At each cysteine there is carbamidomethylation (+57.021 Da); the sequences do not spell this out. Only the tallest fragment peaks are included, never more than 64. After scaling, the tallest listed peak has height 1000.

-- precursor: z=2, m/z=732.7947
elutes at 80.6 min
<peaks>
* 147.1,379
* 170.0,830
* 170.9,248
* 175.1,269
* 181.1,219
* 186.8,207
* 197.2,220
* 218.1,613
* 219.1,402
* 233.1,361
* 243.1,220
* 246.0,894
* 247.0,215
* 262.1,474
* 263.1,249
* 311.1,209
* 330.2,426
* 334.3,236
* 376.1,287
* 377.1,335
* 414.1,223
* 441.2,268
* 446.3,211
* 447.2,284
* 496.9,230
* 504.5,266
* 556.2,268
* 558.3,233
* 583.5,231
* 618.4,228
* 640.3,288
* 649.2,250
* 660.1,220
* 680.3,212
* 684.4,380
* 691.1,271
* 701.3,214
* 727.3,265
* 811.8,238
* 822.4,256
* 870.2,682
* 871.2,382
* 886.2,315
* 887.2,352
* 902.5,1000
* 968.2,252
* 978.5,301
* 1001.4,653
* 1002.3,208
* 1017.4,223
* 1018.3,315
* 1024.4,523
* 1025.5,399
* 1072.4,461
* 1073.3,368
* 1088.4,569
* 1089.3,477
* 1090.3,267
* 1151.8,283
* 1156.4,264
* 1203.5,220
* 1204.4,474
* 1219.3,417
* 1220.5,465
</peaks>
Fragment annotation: 147.1: y(1), 262.1: b(2), 376.1: b(3)-17, 441.2: y(3), 446.3: b(4)-18, 447.2: b(4)-17, 556.2: y(4), 684.4: y(5), 870.2: y(6), 871.2: y(6) isotope, 1001.4: y(7), 1002.3: y(7) isotope, 1024.4: b(8), 1025.5: b(8) isotope, 1072.4: y(8), 1073.3: y(8) isotope, 1203.5: y(9)
Assignment: NM[Oxidation]MAMWQDMYK [about even]; else NMM[Oxidation]AMWQDMYK [less likely]; else NMMAM[Oxidation]WQDMYK [less likely]
Protein match: Poly(3-hydroxyalkanoate) polymerase subunit PhaE (phaE, D6GU10); Location: 15-25; Organism: Filifactor alocis

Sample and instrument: Source species: Filifactor alocis. Sample conditions: material: cells; medium: fastidious anaerobe agar; time: 3 days; extract: tryptic digest (PreOmics iST). Enzymatic digestion was performed using trypsin. Spectra from Orbitrap Fusion, fragmentation method HCD. Fragment tolerance: 0.5 m/z.